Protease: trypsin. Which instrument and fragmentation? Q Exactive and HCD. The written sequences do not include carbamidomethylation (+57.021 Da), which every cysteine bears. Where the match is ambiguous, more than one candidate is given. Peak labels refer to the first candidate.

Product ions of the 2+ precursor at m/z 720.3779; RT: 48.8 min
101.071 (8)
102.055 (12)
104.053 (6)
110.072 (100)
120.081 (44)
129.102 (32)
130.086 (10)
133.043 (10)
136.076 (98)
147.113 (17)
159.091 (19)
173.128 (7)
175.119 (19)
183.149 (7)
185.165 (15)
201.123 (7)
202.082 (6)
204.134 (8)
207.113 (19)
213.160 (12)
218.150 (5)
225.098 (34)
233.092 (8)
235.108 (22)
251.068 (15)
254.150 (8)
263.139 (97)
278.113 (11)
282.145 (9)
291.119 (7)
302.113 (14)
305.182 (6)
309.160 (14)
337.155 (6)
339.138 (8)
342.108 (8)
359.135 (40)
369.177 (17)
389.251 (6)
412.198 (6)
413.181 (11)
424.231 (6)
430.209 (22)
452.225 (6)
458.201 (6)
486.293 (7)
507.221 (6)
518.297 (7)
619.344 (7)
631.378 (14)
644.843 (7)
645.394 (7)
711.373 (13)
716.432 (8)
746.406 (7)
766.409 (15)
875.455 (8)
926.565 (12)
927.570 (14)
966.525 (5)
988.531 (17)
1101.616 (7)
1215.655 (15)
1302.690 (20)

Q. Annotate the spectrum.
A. 175.12 = y1 | 389.25 = y3 | 518.30 = y4 | 631.38 = y5 | 746.41 = y6 | 875.46 = y7 | 988.53 = y8 | 1101.62 = y9 | 1215.66 = y10 | 1302.69 = y11 | 225.10 = b2 | 339.14 = b3 | 452.23 = b4 | 424.23 = a4 | 711.37 = prec-18^2 | 102.06 = E immonium | 110.07 = H immonium

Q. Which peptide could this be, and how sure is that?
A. {"HSNILEDLETLR": "99%"}

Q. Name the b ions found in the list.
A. b2, b3 and b4.